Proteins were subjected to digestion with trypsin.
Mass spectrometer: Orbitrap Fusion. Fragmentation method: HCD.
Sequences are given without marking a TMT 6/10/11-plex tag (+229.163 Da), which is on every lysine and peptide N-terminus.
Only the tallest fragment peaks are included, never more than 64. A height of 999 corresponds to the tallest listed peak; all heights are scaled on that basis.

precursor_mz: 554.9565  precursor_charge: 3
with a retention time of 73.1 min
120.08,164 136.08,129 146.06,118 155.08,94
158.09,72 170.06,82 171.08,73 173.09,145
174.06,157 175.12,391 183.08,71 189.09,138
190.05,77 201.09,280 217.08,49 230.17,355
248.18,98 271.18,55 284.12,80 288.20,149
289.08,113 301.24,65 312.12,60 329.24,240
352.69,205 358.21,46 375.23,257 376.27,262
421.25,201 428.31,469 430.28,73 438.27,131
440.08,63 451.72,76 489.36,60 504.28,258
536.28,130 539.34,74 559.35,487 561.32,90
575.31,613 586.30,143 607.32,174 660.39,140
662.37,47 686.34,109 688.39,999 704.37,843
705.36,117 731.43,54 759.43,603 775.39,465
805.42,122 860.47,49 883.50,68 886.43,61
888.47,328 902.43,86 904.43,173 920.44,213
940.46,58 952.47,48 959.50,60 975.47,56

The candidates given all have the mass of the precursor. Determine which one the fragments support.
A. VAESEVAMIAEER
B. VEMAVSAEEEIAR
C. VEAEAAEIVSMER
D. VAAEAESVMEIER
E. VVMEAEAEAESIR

Answer: E
The matched b and y ions number 2 for A, 4 for B, 2 for C, 2 for D and 15 for E.

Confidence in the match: high, 99%
Peaks accounted for: y1-NH3 at 158.09, internal EA-CO at 173.09, y1 at 175.12, internal EA-H2O at 183.08, internal ES-CO at 189.09, internal EA at 201.09, internal ES at 217.08, intact tag at 230.17, y2-NH3 at 271.18, y2 at 288.20, a1 at 301.24, b1 at 329.24, y3-NH3 at 358.21, y3 at 375.23, b2 at 428.31, y4 at 504.28, b3 at 559.35, y5 at 575.31, a4 at 660.39, y6-H2O at 686.34, b4 at 688.39, a5 at 731.43, b5 at 759.43, y7 at 775.39, a6 at 860.47, y8-H2O at 886.43, b6 at 888.47, y8 at 904.43, b7 at 959.50, y9 at 975.47